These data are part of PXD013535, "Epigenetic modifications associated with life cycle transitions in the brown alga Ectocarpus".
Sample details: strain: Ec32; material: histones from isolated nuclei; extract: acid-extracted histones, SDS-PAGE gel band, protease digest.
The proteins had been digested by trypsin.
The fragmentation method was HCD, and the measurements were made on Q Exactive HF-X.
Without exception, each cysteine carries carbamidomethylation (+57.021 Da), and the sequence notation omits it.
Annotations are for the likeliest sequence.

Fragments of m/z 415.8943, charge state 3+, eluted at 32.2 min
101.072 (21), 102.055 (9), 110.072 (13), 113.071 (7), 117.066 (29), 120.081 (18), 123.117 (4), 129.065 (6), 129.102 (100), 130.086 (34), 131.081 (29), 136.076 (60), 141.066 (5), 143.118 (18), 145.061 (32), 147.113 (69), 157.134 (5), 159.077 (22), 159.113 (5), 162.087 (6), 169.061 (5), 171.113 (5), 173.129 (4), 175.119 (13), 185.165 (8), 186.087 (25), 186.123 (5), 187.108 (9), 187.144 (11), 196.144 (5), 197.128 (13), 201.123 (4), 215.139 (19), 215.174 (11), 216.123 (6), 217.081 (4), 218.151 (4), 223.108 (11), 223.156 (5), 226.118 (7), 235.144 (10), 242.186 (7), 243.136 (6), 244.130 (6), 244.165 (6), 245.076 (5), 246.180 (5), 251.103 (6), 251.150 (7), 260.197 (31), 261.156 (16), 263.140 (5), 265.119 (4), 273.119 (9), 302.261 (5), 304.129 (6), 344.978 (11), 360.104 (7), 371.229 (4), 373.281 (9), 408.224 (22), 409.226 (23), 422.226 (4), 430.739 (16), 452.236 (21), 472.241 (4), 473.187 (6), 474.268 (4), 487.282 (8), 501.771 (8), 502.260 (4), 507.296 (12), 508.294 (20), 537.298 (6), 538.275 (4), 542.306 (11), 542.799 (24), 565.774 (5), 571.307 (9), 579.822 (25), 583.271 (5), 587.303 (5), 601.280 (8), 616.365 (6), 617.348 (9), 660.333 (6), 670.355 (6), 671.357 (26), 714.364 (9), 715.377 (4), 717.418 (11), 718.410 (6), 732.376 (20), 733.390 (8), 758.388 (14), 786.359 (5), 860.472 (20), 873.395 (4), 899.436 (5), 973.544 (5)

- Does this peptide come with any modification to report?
  Modifications to report: none.

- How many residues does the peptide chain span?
  A total of 11 residues.

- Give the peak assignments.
  147.113 (y1 +K), 260.197 (y2 +L), 373.281 (y3 +I), 187.144 (y3++), 617.348 (y5 +DE), 732.376 (y6 +D), 860.472 (y7 +K), 430.739 (y7++), 487.282 (y8++ +I), 579.822 (y10++ +GQ), 145.061 (b2 +SG), 273.119 (b3 +Q), 873.395 (b8), 129.102 (y1-H2O), 130.086 (y1-NH3), 242.186 (y2-H2O), 714.364 (y6-H2O), 422.226 (y7-NH3++), 542.306 (y9-H2O++), 542.799 (y9-NH3++), 571.307 (y10-NH3++), 117.066 (a2), 360.104 (internal DDE), 472.241 (internal IKDD), 473.187 (internal DDEI), 101.072 (immonium Q), 102.055 (immonium E)

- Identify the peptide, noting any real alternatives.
    SGQIKDDEILK [secure]

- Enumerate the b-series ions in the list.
  b2, b3 and b8.

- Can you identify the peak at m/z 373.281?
  The peak at m/z 373.281 is assigned to y3, which represents the last 3 residues (ILK), charge 1+.

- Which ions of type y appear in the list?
  y1, y2, y3, y5, y6, y7, y8 and y10.